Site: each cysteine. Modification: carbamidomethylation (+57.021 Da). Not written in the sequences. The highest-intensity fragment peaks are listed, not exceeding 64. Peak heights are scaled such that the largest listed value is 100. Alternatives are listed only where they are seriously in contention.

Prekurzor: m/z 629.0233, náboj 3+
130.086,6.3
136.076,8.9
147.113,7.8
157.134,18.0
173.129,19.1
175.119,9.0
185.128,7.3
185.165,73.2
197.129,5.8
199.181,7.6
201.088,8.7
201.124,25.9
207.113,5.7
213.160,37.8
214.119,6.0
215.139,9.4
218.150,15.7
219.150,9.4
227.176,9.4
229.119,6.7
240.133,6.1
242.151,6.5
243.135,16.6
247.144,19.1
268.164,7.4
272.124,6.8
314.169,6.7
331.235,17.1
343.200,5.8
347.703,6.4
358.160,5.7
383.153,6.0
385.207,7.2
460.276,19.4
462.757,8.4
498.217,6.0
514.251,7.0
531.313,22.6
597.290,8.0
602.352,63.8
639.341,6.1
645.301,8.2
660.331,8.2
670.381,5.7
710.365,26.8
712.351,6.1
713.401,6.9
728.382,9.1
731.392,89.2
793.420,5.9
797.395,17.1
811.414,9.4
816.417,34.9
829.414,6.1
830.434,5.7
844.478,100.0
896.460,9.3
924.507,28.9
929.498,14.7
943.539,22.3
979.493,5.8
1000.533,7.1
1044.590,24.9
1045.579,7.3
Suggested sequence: IVEDLSALTVLEAAELAK (confidence 99%)
PTMs: none
Calculated monoisotopic mass: 1884.0456 Da
Mass error: +1.3 ppm
Intensity explained: 68%
Measured neutral mass: 1884.048 Da
Order not fixed by the main ion series: I1-V2, E3-A7
Identified fragments: 130.086: y1-NH3; 147.113: y1; 157.134: int AL-CO; 185.128: int AL; 185.165: a2; 197.129: int LT-H2O; 201.088: int EA; 201.124: y2-NH3; 213.160: b2; 215.139: int LT; 218.150: y2; 229.119: int VE; 243.135: int LE; 272.124: int EAA; 314.169: int LEA; 331.235: y3; 358.160: int EDL; 385.207: int LEAA; 460.276: y4; 531.313: y5; 602.352: y6; 710.365: b7-H2O; 728.382: b7; 731.392: y7; 844.478: y8; 924.507: b9-H2O; 943.539: y9; 1044.590: y10

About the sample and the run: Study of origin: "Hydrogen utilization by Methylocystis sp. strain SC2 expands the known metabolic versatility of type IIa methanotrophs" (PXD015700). Sampled organism(s): Methylocystis hydrogenophila. The peptides result from digestion with trypsin. These spectra were measured on Q Exactive.